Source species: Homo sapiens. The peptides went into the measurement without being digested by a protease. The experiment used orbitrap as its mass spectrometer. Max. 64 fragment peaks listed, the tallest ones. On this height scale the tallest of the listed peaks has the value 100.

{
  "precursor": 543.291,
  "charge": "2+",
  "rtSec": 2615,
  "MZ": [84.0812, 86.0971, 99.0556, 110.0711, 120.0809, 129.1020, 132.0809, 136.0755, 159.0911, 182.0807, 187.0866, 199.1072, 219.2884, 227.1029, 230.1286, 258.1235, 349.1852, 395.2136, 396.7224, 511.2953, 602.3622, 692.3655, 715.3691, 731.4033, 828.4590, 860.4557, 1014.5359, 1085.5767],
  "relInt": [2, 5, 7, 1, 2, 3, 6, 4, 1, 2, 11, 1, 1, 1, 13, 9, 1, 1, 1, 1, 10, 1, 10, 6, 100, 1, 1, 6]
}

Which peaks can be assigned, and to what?
y5 602.3622 | y6 731.4033 | y7 828.4590 | y8 1014.5359 | b2 258.1235 | a2 230.1286 | precursor 1085.5767 | PE-CO internal 199.1072 | PE internal 227.1029 | PEKR internal 511.2953 | immonium K-NH3 84.0812 | immonium L/I 86.0971 | immonium W 159.0911

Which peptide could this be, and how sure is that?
{"AWPEKRGEI": "99%"}

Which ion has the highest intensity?
m/z 828.4590 is assigned as y7, that is, the last 7 residues (PEKRGEI), charge 1+.

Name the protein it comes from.
Cytosolic non-specific dipeptidase (CNDP2, Q96KP4), residues 33 to 41.

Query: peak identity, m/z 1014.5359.
The ion y8 accounts for m/z 1014.5359: the last 8 residues (WPEKRGEI), charge 1+.